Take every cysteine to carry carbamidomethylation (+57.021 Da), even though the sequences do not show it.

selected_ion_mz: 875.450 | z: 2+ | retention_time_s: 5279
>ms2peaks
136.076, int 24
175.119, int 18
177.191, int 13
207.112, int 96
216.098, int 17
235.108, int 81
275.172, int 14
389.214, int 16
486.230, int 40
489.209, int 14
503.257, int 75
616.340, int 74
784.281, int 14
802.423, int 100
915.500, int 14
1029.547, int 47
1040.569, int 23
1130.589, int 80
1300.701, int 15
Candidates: {"SFAGSGITNLWLNNQK": 0.99}
Chemical formula: C78H120N22O24
Intensity explained: 88%
Bonds covered: 10 of 15
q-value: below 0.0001
Protein's organism: Cajanus cajan
Stretches of unproven order: S1-F2, A3-S5, G6-I7, Q15-K16
Labelled peaks:
ion	m/z
a(2)	207.112
TN internal	216.098
b(2)	235.108
y(2)	275.172
y(3)	389.214
y(4)-NH3	486.230
b(6)-H2O	489.209
y(4)	503.257
y(5)	616.340
y(6)	802.423
y(7)	915.500
y(8)	1029.547
y(9)	1130.589
y(11)	1300.701

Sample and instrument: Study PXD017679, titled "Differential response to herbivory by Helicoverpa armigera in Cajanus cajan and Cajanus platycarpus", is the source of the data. In terms of species, the sample is from Cajanus cajan. Experimental condition: material: leaf. For digestion, trypsin was used. Tandem mass spectra were obtained on Q Exactive HF.